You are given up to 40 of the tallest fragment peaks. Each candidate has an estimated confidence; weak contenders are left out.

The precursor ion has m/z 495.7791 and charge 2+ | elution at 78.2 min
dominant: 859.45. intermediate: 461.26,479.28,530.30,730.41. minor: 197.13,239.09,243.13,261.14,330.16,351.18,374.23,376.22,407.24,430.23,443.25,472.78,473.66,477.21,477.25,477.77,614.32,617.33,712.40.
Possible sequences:
- VPYGLSLEI: 99%
Mods: none
Molecular formula: C47H75N9O14
Theoretical neutral mass: 989.5433 Da
Backbone bonds with an ion: 5 of 8
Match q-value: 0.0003
Protein's organism: Homo sapiens
Precursor neutral mass: 989.544 Da
Order taken from the database: V1-P2, Y3-L5
Interpreted peaks: y2 261.14, y3 374.23, y4 461.26, b2 197.13, b5 530.30, b6 617.33, b7 730.41, b8 859.45, y2-18 243.13, y4-18 443.25, b7-18 712.40, int(SLE) 330.16

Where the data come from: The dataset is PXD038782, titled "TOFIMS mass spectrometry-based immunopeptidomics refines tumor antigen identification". This sample is of Homo sapiens origin. Take into account that no protease digestion was applied to these peptides. Fragmented by CID.